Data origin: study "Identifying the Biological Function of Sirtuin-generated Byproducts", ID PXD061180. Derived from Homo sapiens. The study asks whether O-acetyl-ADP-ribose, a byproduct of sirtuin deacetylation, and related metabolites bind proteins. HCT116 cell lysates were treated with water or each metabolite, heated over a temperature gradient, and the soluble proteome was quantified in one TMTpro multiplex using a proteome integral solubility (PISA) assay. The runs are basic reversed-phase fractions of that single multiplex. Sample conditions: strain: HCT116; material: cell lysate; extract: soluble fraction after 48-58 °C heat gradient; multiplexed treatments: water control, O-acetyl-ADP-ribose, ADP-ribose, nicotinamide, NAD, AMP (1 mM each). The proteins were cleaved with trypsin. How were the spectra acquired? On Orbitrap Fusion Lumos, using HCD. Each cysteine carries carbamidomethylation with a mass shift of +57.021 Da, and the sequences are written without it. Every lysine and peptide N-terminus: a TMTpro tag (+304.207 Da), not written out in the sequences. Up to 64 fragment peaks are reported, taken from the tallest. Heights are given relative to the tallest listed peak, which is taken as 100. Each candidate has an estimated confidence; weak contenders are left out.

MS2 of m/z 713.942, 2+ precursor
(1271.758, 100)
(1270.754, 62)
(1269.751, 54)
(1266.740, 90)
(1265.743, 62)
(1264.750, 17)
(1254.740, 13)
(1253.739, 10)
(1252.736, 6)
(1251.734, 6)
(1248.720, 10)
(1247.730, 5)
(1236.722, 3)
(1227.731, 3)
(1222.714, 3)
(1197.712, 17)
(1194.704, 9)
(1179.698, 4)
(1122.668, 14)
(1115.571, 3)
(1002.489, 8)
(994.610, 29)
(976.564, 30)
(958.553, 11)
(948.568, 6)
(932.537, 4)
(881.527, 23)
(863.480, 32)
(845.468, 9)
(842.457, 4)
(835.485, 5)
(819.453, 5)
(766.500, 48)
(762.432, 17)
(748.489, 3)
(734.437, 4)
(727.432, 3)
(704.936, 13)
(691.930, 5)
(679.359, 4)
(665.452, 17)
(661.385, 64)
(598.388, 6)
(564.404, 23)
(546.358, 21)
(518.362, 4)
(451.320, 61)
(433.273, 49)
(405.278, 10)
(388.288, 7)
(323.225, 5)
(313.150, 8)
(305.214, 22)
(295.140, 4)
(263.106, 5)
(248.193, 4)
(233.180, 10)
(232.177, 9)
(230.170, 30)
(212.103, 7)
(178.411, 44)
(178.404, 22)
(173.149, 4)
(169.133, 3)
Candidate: QLDTTLK [high]
PTMs: only the fixed ones; Formula: C51[13C]14H113N11[15N]4O19; Calculated monoisotopic mass: 1425.8688 Da; Matched intensity: 42%; Bond coverage: 6 of 6; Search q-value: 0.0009; Source protein: Guanine nucleotide exchange factor VAV2 (VAV2, P52735); Protein's organism: Homo sapiens; Measured neutral mass: 1425.869 Da; Order taken from the database: none
Assignments:
  451.320 y(1)
  564.404 y(2)
  665.452 y(3)
  766.500 y(4)
  881.527 y(5)
  994.610 y(6)
  433.273 b(1)
  546.358 b(2)
  661.385 b(3)
  762.432 b(4)
  863.480 b(5)
  976.564 b(6)
  748.489 y(4)-H2O
  845.468 b(5)-H2O
  958.553 b(6)-H2O
  405.278 a(1)
  518.362 a(2)
  734.437 a(4)
  835.485 a(5)
  948.568 a(6)
  704.936 precursor-H2O++
  305.214 tag ion